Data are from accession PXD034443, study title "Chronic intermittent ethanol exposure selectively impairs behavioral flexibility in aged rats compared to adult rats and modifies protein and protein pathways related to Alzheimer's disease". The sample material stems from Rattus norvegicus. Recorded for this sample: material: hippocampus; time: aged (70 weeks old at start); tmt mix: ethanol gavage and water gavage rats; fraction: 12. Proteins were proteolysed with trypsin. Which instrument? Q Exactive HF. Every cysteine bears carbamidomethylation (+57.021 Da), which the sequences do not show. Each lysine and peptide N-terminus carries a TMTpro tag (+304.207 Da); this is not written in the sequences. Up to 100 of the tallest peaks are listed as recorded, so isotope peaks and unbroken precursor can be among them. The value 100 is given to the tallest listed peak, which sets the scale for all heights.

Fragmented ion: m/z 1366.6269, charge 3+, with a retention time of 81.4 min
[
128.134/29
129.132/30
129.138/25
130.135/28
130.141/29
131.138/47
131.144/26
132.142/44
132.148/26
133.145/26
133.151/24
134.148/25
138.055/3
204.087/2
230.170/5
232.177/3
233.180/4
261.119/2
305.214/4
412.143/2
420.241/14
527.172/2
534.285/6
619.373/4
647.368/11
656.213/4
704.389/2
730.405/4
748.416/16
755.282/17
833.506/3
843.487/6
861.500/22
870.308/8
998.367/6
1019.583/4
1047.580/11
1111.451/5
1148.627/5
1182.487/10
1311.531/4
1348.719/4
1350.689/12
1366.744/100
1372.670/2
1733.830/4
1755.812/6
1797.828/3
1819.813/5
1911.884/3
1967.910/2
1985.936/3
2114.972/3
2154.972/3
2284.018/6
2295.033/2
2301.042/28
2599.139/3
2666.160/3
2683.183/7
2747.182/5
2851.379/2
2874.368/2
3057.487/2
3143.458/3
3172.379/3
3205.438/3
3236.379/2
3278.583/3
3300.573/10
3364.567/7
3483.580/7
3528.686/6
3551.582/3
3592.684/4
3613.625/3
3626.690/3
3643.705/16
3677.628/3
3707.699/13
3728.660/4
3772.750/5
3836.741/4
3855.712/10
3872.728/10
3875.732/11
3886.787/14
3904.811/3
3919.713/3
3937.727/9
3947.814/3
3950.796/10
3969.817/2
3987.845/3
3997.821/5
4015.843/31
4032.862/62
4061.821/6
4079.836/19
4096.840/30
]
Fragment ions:
y2 +NQ: 261.119
y3 +E(na): 412.143
y4 +D: 527.172
y5 +E: 656.213
y6 +V: 755.282
y7 +D: 870.308
y8 +Q: 998.367
y9 +L: 1111.451
y10 +A: 1182.487
y11 +E: 1311.531
y14 +QNK: 1985.936
y15 +E: 2114.972
y17 +GE: 2301.042
b1 +D: 420.241
b2 +N: 534.285
b3 +L: 647.368
b4 +T: 748.416
b5 +L: 861.500
b6 +W: 1047.580
b7 +T: 1148.627
b9 +SD: 1350.689
b13: 1797.828
y14-H2O: 1967.910
y17-NH3: 2284.018
b4-H2O: 730.405
b5-H2O: 843.487
b13-CH4SO: 1733.830
a3: 619.373
a5: 833.506
a6: 1019.583
cleaved tag: 305.214
reporter: 128.134
reporter: 129.132
reporter: 129.138
reporter: 130.135
reporter: 130.141
reporter: 131.138
reporter: 131.144
reporter: 132.142
reporter: 132.148
reporter: 133.145
reporter: 133.151
reporter: 134.148
Call: DNLTLWTSDM(ox)QGDGEEQNKEALQDVEDENQ + a sodium ion in place of a proton (+21.982 Da) (site open), probability 90%
Protein match: 14-3-3 protein epsilon (Ywhae, P62260)
Residues: 226-255
Measured neutral mass: 4096.859 Da